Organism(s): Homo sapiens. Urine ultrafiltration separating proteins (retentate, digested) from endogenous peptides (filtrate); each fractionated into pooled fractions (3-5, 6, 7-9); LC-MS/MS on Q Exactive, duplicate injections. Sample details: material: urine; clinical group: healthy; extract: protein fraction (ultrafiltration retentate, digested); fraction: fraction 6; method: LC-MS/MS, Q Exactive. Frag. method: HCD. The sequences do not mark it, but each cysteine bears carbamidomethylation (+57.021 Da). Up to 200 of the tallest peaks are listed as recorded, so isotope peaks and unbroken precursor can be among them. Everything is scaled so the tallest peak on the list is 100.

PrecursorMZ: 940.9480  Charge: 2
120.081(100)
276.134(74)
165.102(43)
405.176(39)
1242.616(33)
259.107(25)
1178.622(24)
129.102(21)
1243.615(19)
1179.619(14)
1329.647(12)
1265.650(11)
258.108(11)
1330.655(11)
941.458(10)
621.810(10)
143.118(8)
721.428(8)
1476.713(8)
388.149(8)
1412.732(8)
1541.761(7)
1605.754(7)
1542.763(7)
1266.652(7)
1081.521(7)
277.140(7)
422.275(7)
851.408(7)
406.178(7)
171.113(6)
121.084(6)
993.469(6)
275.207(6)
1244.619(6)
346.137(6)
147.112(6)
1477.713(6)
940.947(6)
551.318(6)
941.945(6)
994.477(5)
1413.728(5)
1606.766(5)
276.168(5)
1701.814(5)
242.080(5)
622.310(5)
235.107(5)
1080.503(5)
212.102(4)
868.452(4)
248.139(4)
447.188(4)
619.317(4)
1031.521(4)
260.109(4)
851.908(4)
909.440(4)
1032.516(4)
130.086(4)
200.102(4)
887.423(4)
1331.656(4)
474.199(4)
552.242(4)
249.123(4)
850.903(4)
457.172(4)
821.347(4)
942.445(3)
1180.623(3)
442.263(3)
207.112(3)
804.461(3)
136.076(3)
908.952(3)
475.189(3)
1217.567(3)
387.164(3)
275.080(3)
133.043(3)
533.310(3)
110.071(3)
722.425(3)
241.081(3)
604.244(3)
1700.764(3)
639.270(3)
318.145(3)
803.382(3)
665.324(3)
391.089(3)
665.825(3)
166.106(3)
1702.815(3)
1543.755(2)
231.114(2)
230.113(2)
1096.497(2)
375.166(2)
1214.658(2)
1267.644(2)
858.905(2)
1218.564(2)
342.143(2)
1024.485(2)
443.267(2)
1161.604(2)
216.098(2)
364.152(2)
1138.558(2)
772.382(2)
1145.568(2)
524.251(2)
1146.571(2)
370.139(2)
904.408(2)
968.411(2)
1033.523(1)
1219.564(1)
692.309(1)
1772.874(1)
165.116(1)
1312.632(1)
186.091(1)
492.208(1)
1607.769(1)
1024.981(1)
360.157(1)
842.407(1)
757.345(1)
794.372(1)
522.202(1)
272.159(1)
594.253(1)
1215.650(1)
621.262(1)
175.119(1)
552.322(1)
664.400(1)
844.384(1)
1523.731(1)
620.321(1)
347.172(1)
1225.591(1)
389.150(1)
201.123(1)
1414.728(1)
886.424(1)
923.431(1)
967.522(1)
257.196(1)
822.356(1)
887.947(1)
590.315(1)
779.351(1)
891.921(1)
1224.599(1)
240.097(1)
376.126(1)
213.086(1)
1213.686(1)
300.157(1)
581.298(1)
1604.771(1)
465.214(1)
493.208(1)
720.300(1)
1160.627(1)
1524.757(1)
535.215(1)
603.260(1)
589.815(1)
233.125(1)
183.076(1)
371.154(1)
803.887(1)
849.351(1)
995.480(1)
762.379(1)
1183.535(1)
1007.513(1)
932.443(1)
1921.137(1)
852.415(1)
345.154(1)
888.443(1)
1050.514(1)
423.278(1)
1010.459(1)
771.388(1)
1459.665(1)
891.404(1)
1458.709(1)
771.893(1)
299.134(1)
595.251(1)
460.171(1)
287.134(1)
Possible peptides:
  FQEFSPNYM[+15.9949]GLEFKK: 0.99
Molecular formula: C88H125N19O25S | Theoretical neutral mass: 1879.8815 Da | Bonds covered: 13 of 14 | Source protein: Ephrin-B1 (EFNB1, P98172) | Taxon: Homo sapiens
Peaks accounted for: 147.112 [y1], 275.207 [y2], 422.275 [y3], 551.318 [y4], 664.400 [y5], 721.428 [y6], 868.452 [y7], 1031.521 [y8], 1145.568 [y9], 1242.616 [y10], 621.810 [y10 2+], 1329.647 [y11], 665.324 [y11 2+], 1476.713 [y12], 1605.754 [y13], 803.382 [y13 2+], 276.134 [b2], 405.176 [b3], 552.242 [b4], 639.270 [b5], 129.102 [y1-H2O], 130.086 [y1-NH3], 257.196 [y2-H2O], 533.310 [y4-H2O], 804.461 [y7-CH4SO], 967.522 [y8-CH4SO], 1178.622 [y10-CH4SO], 1224.599 [y10-H2O], 1225.591 [y10-NH3], 589.815 [y10-CH4SO 2+], 1265.650 [y11-CH4SO], 1312.632 [y11-NH3], 1458.709 [y12-H2O], 1541.761 [y13-CH4SO], 771.388 [y13-CH4SO 2+], 794.372 [y13-H2O 2+], 858.905 [y14-NH3 2+], 259.107 [b2-NH3], 387.164 [b3-H2O], 388.149 [b3-NH3], 535.215 [b4-NH3], 621.262 [b5-H2O], 248.139 [a2], 524.251 [a4], 908.952 [precursor-CH4SO 2+], 940.947 [precursor 2+], 143.118 [internal GL-CO], 171.113 [internal GL], 207.112 [internal FS-CO], 212.102 [internal PN], 230.113 [internal QE-CO], 235.107 [internal FS], 240.097 [internal QE-H2O], 258.108 [internal QE], 276.168 [internal FK], 299.134 [internal SPN], 318.145 [internal M[+15.9949]GL], 346.137 [internal EFS-H2O], 364.152 [internal EFS], 375.166 [internal PNY], 447.188 [internal M[+15.9949]GLE], 492.208 [internal QEFS], 522.202 [internal PNYM[+15.9949]], 692.309 [internal PNYM[+15.9949]GL], 120.081 [Imm-F], 136.076 [Imm-Y], 121.084 [Imm-F 13C], 260.109 [b2-NH3 13C], 277.140 [b2 13C], 389.150 [b3-NH3 13C], 406.178 [b3 13C], 423.278 [y3 13C], 552.322 [y4 13C], 590.315 [y10-CH4SO 2+ 13C], 622.310 [y10 2+ 13C], 665.825 [y11 2+ 13C], 722.425 [y6 13C], 771.893 [y13-CH4SO 2+ 13C], 803.887 [y13 2+ 13C], 1032.516 [y8 13C], 1033.523 [y8 13C2], 1146.571 [y9 13C], 1179.619 [y10-CH4SO 13C], 1180.623 [y10-CH4SO 13C2], 1243.615 [y10 13C], 1244.619 [y10 13C2], 1266.652 [y11-CH4SO 13C], 1267.644 [y11-CH4SO 13C2], 1330.655 [y11 13C], 1331.656 [y11 13C2], 1477.713 [y12 13C], 1542.763 [y13-CH4SO 13C], 1543.755 [y13-CH4SO 13C2], 1606.766 [y13 13C], 1607.769 [y13 13C2]